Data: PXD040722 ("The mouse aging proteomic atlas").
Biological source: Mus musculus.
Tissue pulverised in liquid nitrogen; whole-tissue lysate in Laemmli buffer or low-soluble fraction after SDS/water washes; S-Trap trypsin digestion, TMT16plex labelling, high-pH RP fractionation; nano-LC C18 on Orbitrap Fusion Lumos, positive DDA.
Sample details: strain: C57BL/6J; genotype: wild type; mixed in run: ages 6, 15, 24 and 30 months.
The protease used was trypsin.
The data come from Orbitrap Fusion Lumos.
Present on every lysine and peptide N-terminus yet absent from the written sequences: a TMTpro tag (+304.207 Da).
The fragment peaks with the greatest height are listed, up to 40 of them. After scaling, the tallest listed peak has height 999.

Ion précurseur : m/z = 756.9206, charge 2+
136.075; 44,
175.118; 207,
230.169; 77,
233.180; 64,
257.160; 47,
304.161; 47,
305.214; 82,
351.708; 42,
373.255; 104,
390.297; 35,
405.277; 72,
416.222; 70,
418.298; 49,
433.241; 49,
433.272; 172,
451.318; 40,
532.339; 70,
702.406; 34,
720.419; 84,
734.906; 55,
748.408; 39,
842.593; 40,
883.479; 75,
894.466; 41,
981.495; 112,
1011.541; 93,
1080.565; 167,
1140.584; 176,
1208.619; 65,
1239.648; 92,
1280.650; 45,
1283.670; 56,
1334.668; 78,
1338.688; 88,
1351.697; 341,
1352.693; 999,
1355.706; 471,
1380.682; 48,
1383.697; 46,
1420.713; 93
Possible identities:
- QVSTYQEVVR [high]
Mods: only the fixed ones
Chemical formula: C60[13C]7H110N16[15N]2O21
Calculated mass: 1511.8268 Da
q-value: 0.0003
From protein: Epsilon-sarcoglycan (Sgce, O70258)
Organism: Mus musculus
Stretches of unproven order: none
Peaks accounted for:
136.075; 44 imm(Y),
175.118; 207 y1,
230.169; 77 n/a,
233.180; 64 n/a,
257.160; 47 y2-NH3,
304.161; 47 n/a,
305.214; 82 cleaved tag,
351.708; 42 n/a,
373.255; 104 y3,
390.297; 35 n/a,
405.277; 72 a1,
416.222; 70 n/a,
418.298; 49 n/a,
433.241; 49 n/a,
433.272; 172 b1,
451.318; 40 n/a,
532.339; 70 b2,
702.406; 34 b4-H2O,
720.419; 84 b4,
734.906; 55 n/a,
748.408; 39 parent-NH3^2+,
842.593; 40 n/a,
883.479; 75 b5,
894.466; 41 y7,
981.495; 112 y8,
1011.541; 93 b6,
1080.565; 167 y9,
1140.584; 176 b7,
1208.619; 65 n/a,
1239.648; 92 b8,
1280.650; 45 n/a,
1283.670; 56 n/a,
1334.668; 78 n/a,
1338.688; 88 n/a,
1351.697; 341 n/a,
1352.693; 999 n/a,
1355.706; 471 n/a,
1380.682; 48 n/a,
1383.697; 46 n/a,
1420.713; 93 n/a